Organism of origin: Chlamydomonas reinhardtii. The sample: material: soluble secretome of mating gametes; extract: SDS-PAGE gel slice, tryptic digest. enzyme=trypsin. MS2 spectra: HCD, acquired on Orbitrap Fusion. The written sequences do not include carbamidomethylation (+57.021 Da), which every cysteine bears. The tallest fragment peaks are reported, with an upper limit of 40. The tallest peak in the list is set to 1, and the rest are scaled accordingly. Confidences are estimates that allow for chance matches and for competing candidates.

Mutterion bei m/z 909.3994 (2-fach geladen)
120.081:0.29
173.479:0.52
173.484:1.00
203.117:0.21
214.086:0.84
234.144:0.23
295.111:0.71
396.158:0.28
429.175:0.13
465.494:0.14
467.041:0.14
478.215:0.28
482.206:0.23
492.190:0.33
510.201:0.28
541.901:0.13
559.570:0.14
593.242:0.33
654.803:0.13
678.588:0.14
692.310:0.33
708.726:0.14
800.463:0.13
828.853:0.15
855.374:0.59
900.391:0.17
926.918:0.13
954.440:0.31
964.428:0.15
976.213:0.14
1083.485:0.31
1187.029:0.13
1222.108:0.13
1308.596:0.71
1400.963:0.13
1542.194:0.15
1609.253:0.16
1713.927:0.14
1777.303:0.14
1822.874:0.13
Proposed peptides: {"FM(+15.99)TNPQEVYVDDESK": "99%"}
Formula: C78H116N18O30S | Monoisotopic mass: 1816.7825 Da | Intensity explained: 51% | Backbone bonds with an ion: 10 of 14 | From protein: RNA helicase (CHLRE_17g719000v5, A8JIJ1) | Residues: 237-251 | Species: Chlamydomonas reinhardtii | Order not shown by the fragments: F1-M2, P5-Q6, D12-E13, S14-K15
Matched peaks:
1308.596	y(11)+
295.111	b(2)+
855.374	y(7)+
692.310	y(6)+
492.190	b(4)-H2O+
593.242	y(5)+
1083.485	y(9)+
954.440	y(8)+
120.081	imm(F)
396.158	b(3)+
510.201	b(4)+
478.215	y(4)+
234.144	y(2)+
482.206	a(4)+
900.391	precursor-H2O++
654.803	y(11)++